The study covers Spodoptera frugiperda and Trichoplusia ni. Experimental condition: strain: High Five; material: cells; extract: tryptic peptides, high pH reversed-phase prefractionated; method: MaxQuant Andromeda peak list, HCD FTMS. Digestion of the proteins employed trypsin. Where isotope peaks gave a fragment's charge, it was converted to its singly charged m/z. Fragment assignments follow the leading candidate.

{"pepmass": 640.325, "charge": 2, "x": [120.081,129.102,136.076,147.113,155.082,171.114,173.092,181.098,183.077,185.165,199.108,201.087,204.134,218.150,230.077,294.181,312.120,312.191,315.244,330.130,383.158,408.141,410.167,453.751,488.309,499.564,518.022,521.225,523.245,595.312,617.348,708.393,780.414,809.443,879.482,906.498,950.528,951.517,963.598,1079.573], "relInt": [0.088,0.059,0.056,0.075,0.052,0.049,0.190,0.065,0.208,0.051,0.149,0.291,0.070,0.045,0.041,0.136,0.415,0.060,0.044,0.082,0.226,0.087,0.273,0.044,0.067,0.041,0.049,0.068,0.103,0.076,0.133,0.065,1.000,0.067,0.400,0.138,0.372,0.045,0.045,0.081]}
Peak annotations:
y(1)+ +K	147.113
y(4)+ +DLL	488.309
y(5)+ +E	617.348
y(6)+ +Y	780.414
y(7)+ +V	879.482
y(8)+ +A	950.528
y(9)+ +E	1079.573
b(2)+ +EA	201.087
b(3)+ +E	330.130
y(1)-H2O+	129.102
b(2)-H2O+	183.077
b(3)-H2O+	312.120
b(4)-H2O+	383.158
a(2)+	173.092
int(AV)	171.114
int(YED)	408.141
int(YEDL)	521.225
immonium Y	136.076
Assignment: EAEAVYEDLLK (very high)
Modifications: none; Intensity explained: 69%; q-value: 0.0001; Protein: N-alpha-acetyltransferase 15, NatA auxiliary subunit-like isoform X1 (LOC113500141, A0A7E5W8V7); Residues: 241-251; Taxon: Trichoplusia ni; Residues the ladder does not order: E1-A2, D8-L10